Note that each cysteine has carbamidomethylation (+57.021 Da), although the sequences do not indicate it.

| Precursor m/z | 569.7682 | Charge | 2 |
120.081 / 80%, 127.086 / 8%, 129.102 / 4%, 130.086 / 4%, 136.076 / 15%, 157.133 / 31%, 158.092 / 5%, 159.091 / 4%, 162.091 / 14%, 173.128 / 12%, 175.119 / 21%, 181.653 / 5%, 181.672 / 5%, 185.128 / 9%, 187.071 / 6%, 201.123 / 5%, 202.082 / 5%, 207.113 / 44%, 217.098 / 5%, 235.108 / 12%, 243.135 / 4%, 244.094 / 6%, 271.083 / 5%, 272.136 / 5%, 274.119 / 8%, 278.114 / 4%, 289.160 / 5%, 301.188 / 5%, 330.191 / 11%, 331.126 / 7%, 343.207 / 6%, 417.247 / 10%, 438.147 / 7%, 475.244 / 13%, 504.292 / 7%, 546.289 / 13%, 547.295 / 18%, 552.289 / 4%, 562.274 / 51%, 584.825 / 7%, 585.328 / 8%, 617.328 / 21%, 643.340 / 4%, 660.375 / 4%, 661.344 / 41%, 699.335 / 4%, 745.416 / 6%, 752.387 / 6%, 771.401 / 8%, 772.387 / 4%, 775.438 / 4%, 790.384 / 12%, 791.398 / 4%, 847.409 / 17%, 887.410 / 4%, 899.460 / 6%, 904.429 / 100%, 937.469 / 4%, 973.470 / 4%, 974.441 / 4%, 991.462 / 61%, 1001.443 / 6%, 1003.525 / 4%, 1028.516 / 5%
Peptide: FSGGEVSWNR
Estimated confidence: 0.99
Mods: none | Molecular formula: C50H71N15O16 | Error: +1.3 ppm | Bond coverage: 9 of 9 | From protein: Possible conserved transmembrane alanine and glycine rich protein (Rv2721c, I6XF52) | Protein's organism: Mycobacterium tuberculosis | Observed mass: 1137.522 Da
Fragment matches: F immonium at 120.081; y1-NH3 at 158.092; W immonium at 159.091; y1 at 175.119; internal GE at 187.071; internal SGG at 202.082; a2 at 207.113; b2-H2O at 217.098; b2 at 235.108; internal GGE at 244.094; y2-NH3 at 272.136; b3-H2O at 274.119; y2 at 289.160; internal SGGE at 331.126; y3 at 475.244; y4 at 562.274; y5-H2O at 643.340; y5 at 661.344; y6 at 790.384; y7 at 847.409; y8-NH3 at 887.410; y8 at 904.429; y9-NH3 at 974.441; y9 at 991.462

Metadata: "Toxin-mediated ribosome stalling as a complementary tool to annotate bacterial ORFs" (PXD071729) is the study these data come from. Sample origin: Mycobacterium tuberculosis H37Rv. Enzyme: trypsin. Acquisition instrument: Orbitrap Eclipse.